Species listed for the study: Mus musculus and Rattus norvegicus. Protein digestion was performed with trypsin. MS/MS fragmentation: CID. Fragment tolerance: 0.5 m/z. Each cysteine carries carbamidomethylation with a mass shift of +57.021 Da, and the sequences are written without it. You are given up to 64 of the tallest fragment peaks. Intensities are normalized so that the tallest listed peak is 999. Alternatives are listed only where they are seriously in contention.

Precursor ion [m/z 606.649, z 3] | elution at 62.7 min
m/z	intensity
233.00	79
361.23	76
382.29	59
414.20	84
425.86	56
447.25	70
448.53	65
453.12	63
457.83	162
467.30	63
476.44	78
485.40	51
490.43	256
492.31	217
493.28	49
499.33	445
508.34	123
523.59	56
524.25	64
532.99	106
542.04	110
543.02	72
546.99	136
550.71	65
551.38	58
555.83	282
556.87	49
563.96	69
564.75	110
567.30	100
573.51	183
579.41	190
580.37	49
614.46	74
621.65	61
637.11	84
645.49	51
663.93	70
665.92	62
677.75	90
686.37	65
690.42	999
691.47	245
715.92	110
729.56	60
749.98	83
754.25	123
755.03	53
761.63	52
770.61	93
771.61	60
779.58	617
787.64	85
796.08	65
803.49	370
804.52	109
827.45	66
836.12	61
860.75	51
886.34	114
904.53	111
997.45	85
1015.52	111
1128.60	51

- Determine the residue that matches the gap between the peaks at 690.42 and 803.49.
  Taking the difference yields 113.07, in agreement with leucine or isoleucine (L/I), residue mass 113.08.

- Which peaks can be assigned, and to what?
  361.23 -> y3 | 414.20 -> b6^2+ | 447.25 -> b3 | 457.83 -> b7^2+ | 492.31 -> y4 | 493.28 -> y4 M+1 | 499.33 -> b8-H2O^2+ | 508.34 -> b8^2+ | 555.83 -> b9-H2O^2+ | 564.75 -> b9^2+ | 614.46 -> b10^2+ | 663.93 -> b11^2+ | 686.37 -> y12^2+ | 690.42 -> y6 | 691.47 -> y6 M+1 | 729.56 -> b12^2+ | 770.61 -> y13-H2O^2+ | 779.58 -> y13^2+ | 803.49 -> y7 | 804.52 -> y7 M+1 | 836.12 -> y14^2+ | 904.53 -> y8 | 997.45 -> b8-H2O | 1015.52 -> b8 | 1128.60 -> b9

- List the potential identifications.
  M[+15.9949]LWEHNSTIVVMLTK
Estimated confidence: 99%